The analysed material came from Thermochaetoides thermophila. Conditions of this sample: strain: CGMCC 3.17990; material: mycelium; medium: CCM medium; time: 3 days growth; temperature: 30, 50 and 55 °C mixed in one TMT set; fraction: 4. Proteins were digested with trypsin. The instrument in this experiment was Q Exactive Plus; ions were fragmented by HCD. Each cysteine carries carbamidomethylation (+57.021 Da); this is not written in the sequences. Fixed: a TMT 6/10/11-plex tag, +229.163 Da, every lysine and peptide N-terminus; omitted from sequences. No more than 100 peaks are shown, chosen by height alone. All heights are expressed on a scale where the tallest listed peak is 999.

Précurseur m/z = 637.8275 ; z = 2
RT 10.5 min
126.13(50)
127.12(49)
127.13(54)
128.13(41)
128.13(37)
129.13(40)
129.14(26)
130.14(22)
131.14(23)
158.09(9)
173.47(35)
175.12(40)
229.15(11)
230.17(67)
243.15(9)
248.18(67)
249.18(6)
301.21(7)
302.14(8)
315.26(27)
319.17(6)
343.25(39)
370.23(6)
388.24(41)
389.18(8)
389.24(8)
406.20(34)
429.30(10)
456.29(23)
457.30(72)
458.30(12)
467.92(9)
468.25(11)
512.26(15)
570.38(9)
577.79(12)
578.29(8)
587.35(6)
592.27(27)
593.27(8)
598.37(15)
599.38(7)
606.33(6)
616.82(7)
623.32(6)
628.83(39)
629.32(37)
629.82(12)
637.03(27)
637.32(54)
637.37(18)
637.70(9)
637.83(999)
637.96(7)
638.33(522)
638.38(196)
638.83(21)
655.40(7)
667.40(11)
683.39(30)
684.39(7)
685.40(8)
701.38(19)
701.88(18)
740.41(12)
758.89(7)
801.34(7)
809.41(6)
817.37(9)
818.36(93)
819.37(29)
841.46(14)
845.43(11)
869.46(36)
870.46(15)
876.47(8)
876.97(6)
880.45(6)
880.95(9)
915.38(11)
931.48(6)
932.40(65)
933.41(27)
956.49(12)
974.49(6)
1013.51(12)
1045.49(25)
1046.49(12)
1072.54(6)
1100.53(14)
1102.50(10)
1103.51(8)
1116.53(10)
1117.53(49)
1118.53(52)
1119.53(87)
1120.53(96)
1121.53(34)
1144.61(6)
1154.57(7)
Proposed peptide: LNPEGESGSR - very strong
Chemical formula: C49[13C]4H88N15[15N]O20
Precursor error: -4.8 ppm
Matched intensity: 69%
Backbone bonds with an ion: 8 of 9
Species: Chaetomium thermophilum
Neutral mass: 1273.640 Da
Assignments: 637.83: precursor^2+, 638.33: precursor^2+ 13C, 818.36: y8, 457.30: b2, 230.17: whole tag, 932.40: y9, 127.13: reporter, 126.13: reporter, 127.12: reporter, 128.13: reporter, 129.13: reporter, 175.12: y1, 343.25: b1, 628.83: precursor-18^2+, 128.13: reporter, 869.46: b6, 406.20: y4, 683.39: b4, 819.37: y8 13C, 315.26: a1, 933.41: y9 13C, 592.27: y6, 129.14: reporter, 131.14: reporter, 130.14: reporter, 638.83: precursor^2+ 13C2, 870.46: b6 13C, 841.46: a6, 1013.51: b8, 956.49: b7, 458.30: b2 13C, 740.41: b5, 915.38: y9-17, 429.30: a2, 158.09: y1-17, 389.18: y4-17, 302.14: y3-17, 593.27: y6 13C, 684.39: b4 13C, 655.40: a4, 801.34: y8-17, 319.17: y3